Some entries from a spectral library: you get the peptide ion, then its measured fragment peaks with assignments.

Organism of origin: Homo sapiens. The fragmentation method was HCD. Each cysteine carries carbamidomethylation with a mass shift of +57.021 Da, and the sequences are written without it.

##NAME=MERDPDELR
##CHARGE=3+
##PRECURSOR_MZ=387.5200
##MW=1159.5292
               m/e Relative intensity         annotation
          112.0875                  2         imm. R-NH3
          115.0868                  2
          116.0712                  2
          129.1025                  2
          158.0923                  8             y1-NH3
          167.0557                  2
          170.0632                  2
          175.1188                 27                 y1
          188.0741                  7
          200.1216                  2           y3-H2O++
          206.6189                  7
          213.0871                  6        internal DP
          233.0954                  7                 a2
          242.6109                 12
          245.0762                  2        internal DE
          251.1134                  2
          261.0895                  2                 b2
          266.6127                 19               b4++
          269.1241                  5
          271.1769                  6             y2-NH3
          272.1349                  7        internal RD
          284.0081                  2
          286.1509                  6        internal ER
          288.2026                 64                 y2
          299.0623                  7
          304.1623                  2
          315.1669                  9               y5++
          329.1931                  5
          348.6503                  2
          365.5112                  2
          371.5159                 17
          371.6456                  2
          383.1669                  7   internal ERD-H2O
          399.2346                 16             y3-H2O
          401.1774                 32       internal ERD
          411.1629                  2
          417.1916                  4                 b3
          417.2442                 46                 y3
          442.2186                  2           y7-NH3++
          450.7299                 43               y7++
          460.2334                  5
          484.2138                  8      internal RDPD
          497.2381                  2
          506.2469                 39           y8-H2O++
          511.2373                  3
          515.2523                100               y8++
          520.2434                 17
          532.2031                 21
          532.2751                 17                 y4
          533.2180                  2
          541.2704                  2
          542.2535                 10
          595.2469                  7
          597.2552                  1
          611.3154                  5             y5-H2O
          613.2556                 31
          615.2542                  2
          623.2417                  3
          629.3257                 58                 y5
          724.2925                  2
          742.3011                 17
          744.3063                  7
          745.3535                  2
          855.3877                  2
Confidence: 90%

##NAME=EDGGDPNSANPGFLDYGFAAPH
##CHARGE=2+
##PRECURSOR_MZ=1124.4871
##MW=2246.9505
               m/e Relative intensity         annotation
          110.0721                  6             imm. H
          119.5643                  3
          121.8165                  4
          122.5266                  3
          132.7635                  3
          144.4322                  4
          156.0768                 32                 y1
          212.1035                 26        internal PN
          235.1188                 44             y2-H2O
          253.1300                 81                 y2
          261.2268                  5
          281.1252                  5   internal PNS-H2O
          282.4365                  5
          294.9526                 22
          296.7899                  5
          299.1353                 26       internal PNS
          324.1661                 12                 y3
          343.2862                  6
          345.1041                  5      internal DGGD
          395.2072                  9                 y4
          410.1314                  5
          456.1403                  8             b5-H2O
          467.1914                 12
          474.1431                  8                 b5
          484.2174                 34     internal PNSAN
          530.2598                 13     internal PGFLD
          599.2927                 11                 y6
          613.1042                  6
          712.3625                  8
          762.3616                 20                 y7
          770.9488                  7
          794.6859                  8
          825.2923                 10             b9-H2O
          826.2825                  9             b9-NH3
          843.3154                 28                 b9
          863.9462                  8
          877.3897                  9                 y8
          879.4007                  7          y17-NH3++
          887.9180                 12              y17++
          922.3478                  8
          940.3386                 12            b10-NH3
          957.3563                 28                b10
          968.4644                  9
          990.4733                 10                 y9
         1003.7256                  7
         1039.4926                 12
         1137.5372                  9                y10
         1194.5704                 11                y11
         1291.6094                100                y12
         1405.6622                 12                y13
         1406.6451                 13
         1443.5067                  8
         1476.7028                  9                y14
         1859.6134                  8
         2005.5056                 11
Confidence: 99%